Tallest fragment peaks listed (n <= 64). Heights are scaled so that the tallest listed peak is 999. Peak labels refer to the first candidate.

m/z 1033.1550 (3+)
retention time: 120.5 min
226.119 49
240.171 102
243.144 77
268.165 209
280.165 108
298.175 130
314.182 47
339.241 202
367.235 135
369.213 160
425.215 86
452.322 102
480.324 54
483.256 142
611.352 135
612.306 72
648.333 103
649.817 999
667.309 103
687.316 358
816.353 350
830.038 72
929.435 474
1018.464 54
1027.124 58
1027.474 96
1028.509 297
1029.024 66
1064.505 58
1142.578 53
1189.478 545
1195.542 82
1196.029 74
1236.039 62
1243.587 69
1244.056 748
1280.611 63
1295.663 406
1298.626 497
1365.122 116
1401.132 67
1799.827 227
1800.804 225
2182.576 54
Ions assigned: y10^2+ (649.817) | y20^2+ (1244.056) | y10 (1298.626) | b16 (1799.827) | b4 (369.213) | b5 (483.256) | b6 (611.352) | b3 (298.175) | y22^2+ (1365.122) | b3-H2O (280.165) | p-NH3^3+ (1027.474) | internal-NK (243.144) | internal-PRSGVD (612.306) | y10-H2O (1280.611) | internal-ANK (314.182)
Peptide matches:
1. SPLANKPPEEYGNTWDPRSGVDWYYR | probable
Elemental formula: C141H197N37O43; Monoisotopic mass: 3096.4366 Da; Intensity explained: 44%; Backbone bonds with an ion: 5 of 25

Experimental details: Species listed for the study: Leishmania tarentolae and Trypanosoma cruzi cruzi. Proteolytic enzyme: trypsin. Measurements were performed with Q Exactive as the instrument.